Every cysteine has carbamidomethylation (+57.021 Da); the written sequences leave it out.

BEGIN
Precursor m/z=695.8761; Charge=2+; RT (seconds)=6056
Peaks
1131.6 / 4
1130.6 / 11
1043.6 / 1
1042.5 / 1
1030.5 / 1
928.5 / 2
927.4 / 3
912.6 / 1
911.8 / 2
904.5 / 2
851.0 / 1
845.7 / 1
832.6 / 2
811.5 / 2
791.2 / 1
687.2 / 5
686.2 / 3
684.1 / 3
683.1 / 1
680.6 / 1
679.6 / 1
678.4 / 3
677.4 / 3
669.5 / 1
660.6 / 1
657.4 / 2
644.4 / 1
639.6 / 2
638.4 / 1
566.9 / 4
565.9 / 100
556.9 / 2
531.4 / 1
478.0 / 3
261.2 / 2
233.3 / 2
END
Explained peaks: y10++ = 565.9 | y10 = 1130.6 | y10 13C = 1131.6 | y10-H2O++ = 556.9 | y6-NH3 = 657.4
Likeliest peptide: LFPEETEAILTK
Posterior probability: 0.90
Modified residues: none
Theoretical neutral mass: 1389.7391 Da
Error: -1.1 ppm
Cleavages seen: 1 of 11
Observed mass: 1389.738 Da
Order not fixed by the main ion series: L1-F2, P3-K12

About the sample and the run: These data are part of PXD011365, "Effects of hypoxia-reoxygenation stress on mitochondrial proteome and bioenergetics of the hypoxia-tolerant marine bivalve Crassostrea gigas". Sample organism: Magallana gigas. Conditions of this sample: material: gill mitochondria; extract: phosphoprotein-enriched mitochondrial proteins. The proteins had been digested by trypsin. Peptides were fragmented with CID. Fragment tolerance: 0.5 m/z.